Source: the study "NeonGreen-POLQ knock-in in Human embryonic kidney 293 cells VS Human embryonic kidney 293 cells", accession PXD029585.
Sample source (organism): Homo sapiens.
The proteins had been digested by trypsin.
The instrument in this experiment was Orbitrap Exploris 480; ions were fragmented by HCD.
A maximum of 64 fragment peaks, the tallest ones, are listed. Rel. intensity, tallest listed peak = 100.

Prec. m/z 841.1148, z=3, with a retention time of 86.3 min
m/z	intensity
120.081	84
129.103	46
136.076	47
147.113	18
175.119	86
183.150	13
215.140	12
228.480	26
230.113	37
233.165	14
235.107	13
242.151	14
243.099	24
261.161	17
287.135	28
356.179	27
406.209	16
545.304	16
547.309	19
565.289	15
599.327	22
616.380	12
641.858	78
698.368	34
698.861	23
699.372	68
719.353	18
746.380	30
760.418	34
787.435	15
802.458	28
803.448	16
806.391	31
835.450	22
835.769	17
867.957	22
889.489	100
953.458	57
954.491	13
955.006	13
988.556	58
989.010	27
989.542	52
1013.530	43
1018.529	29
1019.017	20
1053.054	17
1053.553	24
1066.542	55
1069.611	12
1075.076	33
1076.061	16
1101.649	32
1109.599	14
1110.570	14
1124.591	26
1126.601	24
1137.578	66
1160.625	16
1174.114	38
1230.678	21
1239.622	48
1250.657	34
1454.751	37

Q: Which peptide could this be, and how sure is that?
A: [+42.0106]-AEIIQERIEDRLPELEQLER
Confidence: high
Alternatives: none in contention

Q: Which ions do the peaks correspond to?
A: 889.489 (y14-H2O++), 175.119 (y1+), 641.858 (y10++), 699.372 (y11++), 1239.622 (b10+), 1013.530 (y8+), 1174.114 (b19++), 698.368 (b11++), 760.418 (y18+++), 1075.076 (y17-NH3++), 746.380 (b12-NH3++), 1018.529 (y16-NH3++), 287.135 (y2-NH3+), 356.179 (b3+), 989.010 (b16++), 1124.591 (b9+), 243.099 (b2+), 1053.553 (b17++ isotope), 1126.601 (y9+), 835.450 (precursor-NH3+++), 867.957 (b14++), 1053.054 (b17++), 803.448 (b13++), 545.304 (y4+), 787.435 (y6+), 242.151 (int IQ), 1109.599 (b18++), 954.491 (y15-NH3++)